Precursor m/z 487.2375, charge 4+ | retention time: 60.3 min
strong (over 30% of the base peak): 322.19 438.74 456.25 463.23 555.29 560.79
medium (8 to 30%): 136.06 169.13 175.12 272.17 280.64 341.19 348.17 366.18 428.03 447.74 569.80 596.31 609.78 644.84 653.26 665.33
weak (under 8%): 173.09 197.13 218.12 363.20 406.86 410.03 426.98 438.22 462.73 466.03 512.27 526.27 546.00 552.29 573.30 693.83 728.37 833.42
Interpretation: HIDPPPAPVQDRS(+79.97)PSPR
Confidence in the match: confident, 98%
PTMs: phosphorylation on S13 | Chemical formula: C81H129N26O28P | Calculated mass: 1944.9207 Da | Precursor error: +0.1 ppm | Cleavages seen: 7 of 16 | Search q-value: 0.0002 | Precursor neutral mass: 1944.921 Da
Annotation:
169.13,internal PV-CO
175.12,y1
197.13,internal PV
272.17,y2
280.64,b5^2
341.19,y3-H2O
348.17,b3-H2O
363.20,internal PPPA
366.18,b3
406.86,y10^3
456.25,y4
463.23,b4
512.27,y9-H3PO4^2
560.79,y10-H3PO4^2
596.31,y11-H3PO4^2
609.78,y10^2
644.84,y12-H3PO4^2
693.83,y12^2
728.37,b7

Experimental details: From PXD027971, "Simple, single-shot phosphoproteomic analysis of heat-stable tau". Species in the dataset: Macaca mulatta and Rattus norvegicus. Sample conditions: material: dorsolateral prefrontal cortex; time: 25.3 years of age; age group: aged; extract: heat-stable fraction, TiO2 phosphopeptide enrichment. Enzyme used for proteolysis: trypsin. The experiment used Q Exactive as its mass spectrometer.